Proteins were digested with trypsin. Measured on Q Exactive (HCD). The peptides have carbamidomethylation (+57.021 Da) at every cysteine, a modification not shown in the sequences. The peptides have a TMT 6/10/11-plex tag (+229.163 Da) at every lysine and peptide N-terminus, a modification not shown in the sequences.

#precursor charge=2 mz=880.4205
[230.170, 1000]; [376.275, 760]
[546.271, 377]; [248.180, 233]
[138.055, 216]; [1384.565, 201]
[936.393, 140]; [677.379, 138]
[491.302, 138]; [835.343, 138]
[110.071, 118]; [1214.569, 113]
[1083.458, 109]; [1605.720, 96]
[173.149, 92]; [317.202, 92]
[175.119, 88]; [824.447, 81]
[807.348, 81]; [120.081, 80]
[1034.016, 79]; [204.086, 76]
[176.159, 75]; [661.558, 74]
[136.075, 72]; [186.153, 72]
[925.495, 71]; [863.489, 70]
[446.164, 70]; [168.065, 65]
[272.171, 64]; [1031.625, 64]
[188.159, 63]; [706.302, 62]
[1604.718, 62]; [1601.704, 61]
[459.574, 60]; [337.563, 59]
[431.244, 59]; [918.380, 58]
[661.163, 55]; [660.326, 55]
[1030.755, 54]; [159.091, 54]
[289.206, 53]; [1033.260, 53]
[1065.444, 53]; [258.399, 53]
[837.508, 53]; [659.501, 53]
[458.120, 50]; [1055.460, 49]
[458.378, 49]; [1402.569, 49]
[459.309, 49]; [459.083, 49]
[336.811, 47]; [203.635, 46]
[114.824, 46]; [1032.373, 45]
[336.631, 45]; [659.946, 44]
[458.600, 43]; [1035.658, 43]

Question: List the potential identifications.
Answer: SNDCETFWDK
Certainty: 99%

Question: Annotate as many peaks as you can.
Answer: imm. F = 120.08, imm. W = 159.09, intact tag = 230.17, a1 = 289.21, b1 = 317.20, y1 = 376.28, b2 = 431.24, y2 = 491.30, b3 = 546.27, y3 = 677.38, b4 = 706.30, a5 = 807.35, y4 = 824.45, b5 = 835.34, b6-H2O = 918.38, y5 = 925.50, b6 = 936.39, a7 = 1055.46, b7-H2O = 1065.44, b7 = 1083.46, y7 = 1214.57, b9 = 1384.57